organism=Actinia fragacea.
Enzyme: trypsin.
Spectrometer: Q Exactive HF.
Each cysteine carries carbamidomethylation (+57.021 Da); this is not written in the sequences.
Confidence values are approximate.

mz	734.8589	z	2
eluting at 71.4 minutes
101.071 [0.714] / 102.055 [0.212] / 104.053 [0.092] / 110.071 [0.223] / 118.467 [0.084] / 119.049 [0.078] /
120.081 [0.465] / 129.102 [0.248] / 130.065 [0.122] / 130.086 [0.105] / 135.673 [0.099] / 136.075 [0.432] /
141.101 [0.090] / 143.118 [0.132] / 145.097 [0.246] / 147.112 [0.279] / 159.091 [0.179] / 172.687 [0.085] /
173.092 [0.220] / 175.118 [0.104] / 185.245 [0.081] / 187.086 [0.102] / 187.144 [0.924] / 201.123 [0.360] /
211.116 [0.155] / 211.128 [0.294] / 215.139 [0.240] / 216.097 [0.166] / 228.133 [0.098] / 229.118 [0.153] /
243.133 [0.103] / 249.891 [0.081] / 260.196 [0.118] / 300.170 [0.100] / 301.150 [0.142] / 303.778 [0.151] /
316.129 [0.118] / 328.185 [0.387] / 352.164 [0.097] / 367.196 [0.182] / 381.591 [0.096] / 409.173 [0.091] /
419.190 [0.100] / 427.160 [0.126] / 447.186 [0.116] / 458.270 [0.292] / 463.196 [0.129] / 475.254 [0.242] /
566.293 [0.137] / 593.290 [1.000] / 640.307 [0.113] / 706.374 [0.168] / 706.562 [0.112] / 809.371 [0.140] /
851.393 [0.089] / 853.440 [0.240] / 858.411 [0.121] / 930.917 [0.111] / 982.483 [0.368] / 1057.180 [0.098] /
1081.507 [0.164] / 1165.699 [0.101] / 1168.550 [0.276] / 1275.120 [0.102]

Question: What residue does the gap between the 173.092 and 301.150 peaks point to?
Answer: It works out to 128.058, which fits glutamine (Q) (residue mass 128.059).

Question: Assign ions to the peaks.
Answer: 147.112 [y1 +K] | 367.196 [y3 +GY] | 593.290 [y5 +PE] | 706.374 [y6 +I] | 853.440 [y7 +F] | 982.483 [y8 +E] | 173.092 [b2 +TA] | 301.150 [b3 +Q] | 129.102 [y1-H2O] | 130.086 [y1-NH3] | 640.307 [y10-NH3^2] | 858.411 [b7-H2O] | 145.097 [a2] | 447.186 [internal PEGY] | 463.196 [internal WEF] | 101.071 [imm. Q] | 102.055 [imm. E] | 120.081 [imm. F] | 136.075 [imm. Y] | 159.091 [imm. W]

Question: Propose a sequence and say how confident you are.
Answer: TAQWEFIPEGYK, 99%

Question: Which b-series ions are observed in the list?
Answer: b2 and b3.

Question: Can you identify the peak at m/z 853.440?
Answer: That peak, m/z 853.440, is y7: the last 7 residues (FIPEGYK), charge 1+.

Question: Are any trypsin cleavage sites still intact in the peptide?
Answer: None.